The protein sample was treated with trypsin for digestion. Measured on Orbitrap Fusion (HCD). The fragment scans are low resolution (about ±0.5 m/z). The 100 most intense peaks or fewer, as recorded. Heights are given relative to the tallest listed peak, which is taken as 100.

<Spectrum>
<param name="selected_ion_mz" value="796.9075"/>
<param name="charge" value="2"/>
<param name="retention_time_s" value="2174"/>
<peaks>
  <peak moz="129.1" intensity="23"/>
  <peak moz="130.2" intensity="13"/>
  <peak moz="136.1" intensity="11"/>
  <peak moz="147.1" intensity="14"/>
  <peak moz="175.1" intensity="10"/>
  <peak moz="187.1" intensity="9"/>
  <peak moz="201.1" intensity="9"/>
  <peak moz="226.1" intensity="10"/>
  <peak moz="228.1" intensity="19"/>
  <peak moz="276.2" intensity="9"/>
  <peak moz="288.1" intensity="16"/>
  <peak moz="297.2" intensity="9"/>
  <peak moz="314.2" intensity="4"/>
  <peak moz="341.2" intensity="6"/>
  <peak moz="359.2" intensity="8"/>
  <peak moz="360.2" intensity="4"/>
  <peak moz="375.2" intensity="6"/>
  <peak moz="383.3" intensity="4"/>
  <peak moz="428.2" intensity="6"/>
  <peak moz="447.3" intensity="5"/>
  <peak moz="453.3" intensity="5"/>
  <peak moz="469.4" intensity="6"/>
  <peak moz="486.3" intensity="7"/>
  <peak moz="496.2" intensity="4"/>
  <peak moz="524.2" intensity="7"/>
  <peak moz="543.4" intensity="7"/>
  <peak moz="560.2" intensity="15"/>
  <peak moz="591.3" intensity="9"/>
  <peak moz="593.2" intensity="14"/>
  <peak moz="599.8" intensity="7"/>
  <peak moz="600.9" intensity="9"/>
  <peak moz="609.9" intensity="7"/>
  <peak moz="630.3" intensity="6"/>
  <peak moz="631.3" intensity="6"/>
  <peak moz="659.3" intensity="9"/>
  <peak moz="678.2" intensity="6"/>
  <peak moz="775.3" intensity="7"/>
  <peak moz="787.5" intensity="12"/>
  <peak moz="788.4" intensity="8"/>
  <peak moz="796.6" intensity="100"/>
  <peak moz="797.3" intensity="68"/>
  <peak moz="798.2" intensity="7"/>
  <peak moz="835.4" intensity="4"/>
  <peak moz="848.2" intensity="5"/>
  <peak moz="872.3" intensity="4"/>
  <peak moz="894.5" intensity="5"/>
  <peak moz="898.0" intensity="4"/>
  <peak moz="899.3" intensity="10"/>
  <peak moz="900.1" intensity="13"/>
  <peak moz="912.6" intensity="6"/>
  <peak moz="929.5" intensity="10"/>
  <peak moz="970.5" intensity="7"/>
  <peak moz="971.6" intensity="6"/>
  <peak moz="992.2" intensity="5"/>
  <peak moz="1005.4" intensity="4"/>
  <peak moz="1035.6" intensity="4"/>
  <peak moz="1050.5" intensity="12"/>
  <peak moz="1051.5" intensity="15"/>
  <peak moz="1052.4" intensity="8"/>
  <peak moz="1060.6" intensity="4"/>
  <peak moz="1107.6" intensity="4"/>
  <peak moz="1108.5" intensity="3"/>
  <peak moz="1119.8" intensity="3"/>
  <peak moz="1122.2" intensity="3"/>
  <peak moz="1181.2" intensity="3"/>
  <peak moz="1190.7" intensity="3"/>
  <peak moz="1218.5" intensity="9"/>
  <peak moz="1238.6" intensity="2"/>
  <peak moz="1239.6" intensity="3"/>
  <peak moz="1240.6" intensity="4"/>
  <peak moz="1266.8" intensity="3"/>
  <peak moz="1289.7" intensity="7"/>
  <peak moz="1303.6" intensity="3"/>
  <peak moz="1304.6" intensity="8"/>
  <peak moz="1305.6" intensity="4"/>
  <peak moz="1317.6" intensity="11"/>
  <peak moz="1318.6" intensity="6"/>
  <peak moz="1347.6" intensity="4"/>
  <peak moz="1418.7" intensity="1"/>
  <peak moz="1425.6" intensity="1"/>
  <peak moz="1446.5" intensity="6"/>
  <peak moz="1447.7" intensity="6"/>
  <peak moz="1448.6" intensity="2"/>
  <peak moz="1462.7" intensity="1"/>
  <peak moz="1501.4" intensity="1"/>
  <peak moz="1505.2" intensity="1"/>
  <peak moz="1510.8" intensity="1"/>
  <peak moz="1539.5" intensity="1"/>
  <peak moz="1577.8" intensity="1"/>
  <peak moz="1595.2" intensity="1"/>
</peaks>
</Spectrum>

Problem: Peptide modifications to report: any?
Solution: No modifications to list.

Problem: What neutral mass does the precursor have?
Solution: M = (m/z − 1.00728) × 2 = 1591.800 Da.

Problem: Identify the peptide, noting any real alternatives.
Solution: INVFDRSMSPAVEK - secure

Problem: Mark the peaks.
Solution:
129.1,y1-H2O
147.1,y1
228.1,b2
276.2,y2
375.2,y3
428.2,y4-H2O
543.4,y5
560.2,y10 2+
609.9,b11 2+
630.3,y6
659.3,b12 2+
1050.5,b9
1218.5,b11
1317.6,b12
1318.6,b12 iso1
1347.6,y12-H2O
1418.7,a13
1462.7,y13-NH3

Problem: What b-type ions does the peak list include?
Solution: b2, b9, b11 and b12.